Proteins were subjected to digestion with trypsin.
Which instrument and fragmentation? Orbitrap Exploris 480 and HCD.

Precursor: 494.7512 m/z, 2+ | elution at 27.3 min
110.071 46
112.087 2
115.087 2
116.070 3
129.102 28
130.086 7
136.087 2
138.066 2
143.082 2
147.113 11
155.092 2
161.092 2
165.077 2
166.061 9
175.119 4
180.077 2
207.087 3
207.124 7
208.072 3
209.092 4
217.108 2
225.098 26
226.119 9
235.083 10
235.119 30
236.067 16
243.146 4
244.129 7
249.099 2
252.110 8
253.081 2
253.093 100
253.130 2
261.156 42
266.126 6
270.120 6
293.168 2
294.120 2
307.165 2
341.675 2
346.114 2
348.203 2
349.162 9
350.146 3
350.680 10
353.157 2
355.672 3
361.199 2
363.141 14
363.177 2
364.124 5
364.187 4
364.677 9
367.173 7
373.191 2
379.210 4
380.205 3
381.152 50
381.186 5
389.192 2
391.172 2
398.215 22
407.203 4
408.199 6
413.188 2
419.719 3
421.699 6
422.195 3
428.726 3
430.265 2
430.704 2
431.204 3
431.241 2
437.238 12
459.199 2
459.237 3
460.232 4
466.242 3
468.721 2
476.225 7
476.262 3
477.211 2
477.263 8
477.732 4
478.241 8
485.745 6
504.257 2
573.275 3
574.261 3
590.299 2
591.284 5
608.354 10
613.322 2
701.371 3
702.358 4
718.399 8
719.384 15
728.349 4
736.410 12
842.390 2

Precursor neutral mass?
987.488 Da = 2 × (m/z − 1.00728).

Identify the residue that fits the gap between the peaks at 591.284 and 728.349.
The peaks are 137.065 apart, matching histidine (H) with residue mass 137.059.

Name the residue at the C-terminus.
Lysine (K).

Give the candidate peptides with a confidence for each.
DHQLPHNK (firm, 99%)

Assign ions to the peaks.
110.071 -> imm. H, 129.102 -> y1-H2O, 130.086 -> y1-NH3, 147.113 -> y1, 207.124 -> PH-CO internal, 225.098 -> a2, 235.083 -> b2-H2O, 235.119 -> PH internal, 243.146 -> y2-H2O, 244.129 -> y2-NH3, 252.110 -> HN internal, 253.093 -> b2, 261.156 -> y2, 266.126 -> HQ internal, 348.203 -> LPH internal, 349.162 -> PHN internal, 353.157 -> a3, 355.672 -> b6-H2O(2+), 363.141 -> b3-H2O, 364.124 -> b3-NH3, 364.677 -> b6(2+), 379.210 -> HQL internal, 380.205 -> y3-H2O, 381.152 -> b3, 381.186 -> y3-NH3, 398.215 -> y3, 413.188 -> b7-NH3(2+), 421.699 -> b7(2+), 428.726 -> y7-NH3(2+), 437.238 -> y7(2+), 476.225 -> b4-H2O, 476.262 -> HQLP internal, 477.211 -> b4-NH3, 478.241 -> y4-NH3, 485.745 -> parent-H2O(2+), 573.275 -> b5-H2O, 574.261 -> b5-NH3, 591.284 -> b5, 608.354 -> y5, 719.384 -> y6-NH3, 728.349 -> b6, 736.410 -> y6, 842.390 -> b7

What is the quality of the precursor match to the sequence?
The error is -0.8 ppm relative to the theoretical m/z of 494.7516.

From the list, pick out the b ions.
b2, b3, b5, b6 and b7.

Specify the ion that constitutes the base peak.
m/z 253.093: b2, the first 2 residues (DH), charge 1+.

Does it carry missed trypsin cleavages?
It has none.